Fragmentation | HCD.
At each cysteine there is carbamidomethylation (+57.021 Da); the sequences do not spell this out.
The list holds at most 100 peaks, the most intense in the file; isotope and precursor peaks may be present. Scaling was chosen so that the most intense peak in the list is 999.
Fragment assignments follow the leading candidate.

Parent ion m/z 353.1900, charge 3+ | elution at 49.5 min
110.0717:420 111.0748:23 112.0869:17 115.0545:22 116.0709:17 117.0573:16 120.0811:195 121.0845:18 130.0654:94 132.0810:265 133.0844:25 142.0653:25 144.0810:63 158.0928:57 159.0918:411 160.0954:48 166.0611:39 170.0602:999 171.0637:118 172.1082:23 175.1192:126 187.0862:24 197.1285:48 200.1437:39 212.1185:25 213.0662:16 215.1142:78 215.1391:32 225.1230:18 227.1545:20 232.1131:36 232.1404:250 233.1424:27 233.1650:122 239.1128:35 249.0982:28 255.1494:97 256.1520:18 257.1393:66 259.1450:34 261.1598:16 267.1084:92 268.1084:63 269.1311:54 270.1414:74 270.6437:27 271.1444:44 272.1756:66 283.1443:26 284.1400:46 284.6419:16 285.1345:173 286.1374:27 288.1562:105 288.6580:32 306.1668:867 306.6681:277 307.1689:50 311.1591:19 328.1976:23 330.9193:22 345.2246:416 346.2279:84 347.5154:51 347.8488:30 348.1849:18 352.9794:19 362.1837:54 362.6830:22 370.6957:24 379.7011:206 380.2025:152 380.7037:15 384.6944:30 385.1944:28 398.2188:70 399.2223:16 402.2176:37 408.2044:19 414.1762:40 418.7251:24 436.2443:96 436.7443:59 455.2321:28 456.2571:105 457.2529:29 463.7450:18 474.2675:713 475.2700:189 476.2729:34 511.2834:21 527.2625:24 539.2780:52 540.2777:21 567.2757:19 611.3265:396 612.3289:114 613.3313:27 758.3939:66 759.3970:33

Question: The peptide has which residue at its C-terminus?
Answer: R = arginine.

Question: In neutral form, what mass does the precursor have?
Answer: Taking the proton mass 1.00728 off the m/z and then multiplying by 3 gives 1056.548 Da.

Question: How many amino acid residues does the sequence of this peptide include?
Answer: The peptide has 8 residues.

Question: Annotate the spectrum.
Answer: y1 = 175.12; y2 = 232.14; y3 = 345.22; y4 = 474.27; y5 = 611.33; y5^2+ = 306.17; y6 = 758.39; y6^2+ = 379.70; y7^2+ = 436.24; y1-17 = 158.09; y2-17 = 215.11; y3-17 = 328.20; y4-18 = 456.26; y6-18^2+ = 370.70; a2 = 272.18; precursor-17^3+ = 347.52; internal LF-28 = 233.17; internal HE-28 = 239.11; internal HE-18 = 249.10; internal FH-28 = 257.14; internal LF = 261.16; internal HE = 267.11; internal FH = 285.13; internal LFH = 398.22; internal FHE = 414.18; internal LFHE = 527.26; imm H = 110.07; imm R-17 = 112.09; imm F = 120.08; imm W = 159.09; imm H isotope = 111.07; imm F isotope = 121.08; imm W isotope = 160.10; y2 isotope = 233.14; internal FH isotope = 286.14; y5^2+ isotope = 306.67; y5^2+ 2nd isotope = 307.17; y3 isotope = 346.23; precursor-17^3+ isotope = 347.85; precursor-17^3+ 2nd isotope = 348.18; y6^2+ isotope = 380.20; y6^2+ 2nd isotope = 380.70; internal LFH isotope = 399.22; y7^2+ isotope = 436.74; y4 isotope = 475.27; y4 2nd isotope = 476.27; y5 isotope = 612.33; y5 2nd isotope = 613.33; y6 isotope = 759.40

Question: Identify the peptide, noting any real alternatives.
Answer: {"WLFHEIGR": 0.99}